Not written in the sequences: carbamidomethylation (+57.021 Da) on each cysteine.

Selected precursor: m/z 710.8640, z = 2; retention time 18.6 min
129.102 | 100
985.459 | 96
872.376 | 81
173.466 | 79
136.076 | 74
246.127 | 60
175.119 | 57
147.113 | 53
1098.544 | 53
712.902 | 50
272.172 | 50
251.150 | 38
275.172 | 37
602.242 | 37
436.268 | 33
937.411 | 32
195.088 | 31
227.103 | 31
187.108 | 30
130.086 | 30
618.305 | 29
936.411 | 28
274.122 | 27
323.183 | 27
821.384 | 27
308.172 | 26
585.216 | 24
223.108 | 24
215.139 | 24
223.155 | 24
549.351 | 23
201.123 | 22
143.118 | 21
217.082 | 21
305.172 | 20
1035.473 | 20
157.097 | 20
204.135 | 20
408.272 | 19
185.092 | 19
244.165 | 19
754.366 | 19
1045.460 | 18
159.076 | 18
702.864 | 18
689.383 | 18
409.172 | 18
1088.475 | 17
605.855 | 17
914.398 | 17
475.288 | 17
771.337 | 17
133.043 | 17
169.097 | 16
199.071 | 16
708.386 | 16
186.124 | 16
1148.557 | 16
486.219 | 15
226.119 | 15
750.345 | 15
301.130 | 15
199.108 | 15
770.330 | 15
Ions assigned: y1 175.119, y6 872.376, y7 985.459, y8 1098.544, y9^2+ 618.305, b2 186.124, b3 323.183, b4 436.268, b5 549.351, b2-NH3 169.097, b3-H2O 305.172, a4 408.272, int(GHL) 308.172, immonium C(cam) 133.043, immonium Y 136.076
Interpretation: KGHLLYTLCCR (uncertain, 50%); or KGHLIYTLCCR (uncertain, 50%)

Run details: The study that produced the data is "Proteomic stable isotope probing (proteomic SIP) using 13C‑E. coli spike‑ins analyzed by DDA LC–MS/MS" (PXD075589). The sample: organism: mouse gut microbiome with Escherichia coli spike-in; material: feces peptides spiked with E. coli peptides; treatment: 13C-labeled E. coli peptide spike-in; dose: 2 atom% 13C. For digestion, trypsin was used. Tandem mass spectra were obtained on Orbitrap Fusion by means of HCD fragmentation.